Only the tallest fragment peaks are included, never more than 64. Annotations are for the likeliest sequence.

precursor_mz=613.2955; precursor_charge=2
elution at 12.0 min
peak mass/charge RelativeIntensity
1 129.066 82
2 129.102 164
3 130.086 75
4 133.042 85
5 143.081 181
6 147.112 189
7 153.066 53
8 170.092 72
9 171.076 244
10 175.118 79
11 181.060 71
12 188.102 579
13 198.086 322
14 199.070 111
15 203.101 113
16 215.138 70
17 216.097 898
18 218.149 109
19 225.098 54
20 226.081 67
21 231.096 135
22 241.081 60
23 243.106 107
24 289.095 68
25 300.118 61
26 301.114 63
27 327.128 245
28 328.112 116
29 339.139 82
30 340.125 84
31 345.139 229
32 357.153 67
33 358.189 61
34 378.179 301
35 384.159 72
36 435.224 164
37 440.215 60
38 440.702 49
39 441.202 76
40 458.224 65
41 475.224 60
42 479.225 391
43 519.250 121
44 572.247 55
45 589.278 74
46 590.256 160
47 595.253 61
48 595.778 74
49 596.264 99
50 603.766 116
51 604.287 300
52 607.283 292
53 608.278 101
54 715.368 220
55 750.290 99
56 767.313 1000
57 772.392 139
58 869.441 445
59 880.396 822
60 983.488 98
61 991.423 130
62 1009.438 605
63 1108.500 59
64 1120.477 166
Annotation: 175.118 y(1) +R, 519.250 y(5), 715.368 y(7) +PV, 358.189 y(7)^2+, 772.392 y(8) +G, 869.441 y(9) +P, 435.224 y(9)^2+, 983.488 y(10) +N, 243.106 b(2) +QN, 357.153 b(3) +N, 608.278 b(6) +PGP, 225.098 b(2)-18, 226.081 b(2)-17, 339.139 b(3)-18, 340.125 b(3)-17, 604.287 prec-18^2+
Proposed peptide: QNNPGPVGAESR (0.90)
Elemental formula: C49H80N18O19 | Calculated mass: 1224.5847 Da | Mass error: -6.7 ppm | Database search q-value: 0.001 | Protein match: ENTH domain-containing protein (epn-1, Q9BI71) | Protein's organism: Caenorhabditis elegans | Measured neutral mass: 1224.576 Da | Residues the ladder does not order: Q1-N2, G8-S11

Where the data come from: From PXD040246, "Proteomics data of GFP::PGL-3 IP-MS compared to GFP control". Organism(s): Caenorhabditis elegans. Recorded for this sample: material: embryos; treatment: heat stress (26 °C); extract: GFP-Trap immunoprecipitation. Digestion protease: trypsin. The peptide ions were fragmented by HCD; the mass spectrometer was Orbitrap Exploris 480.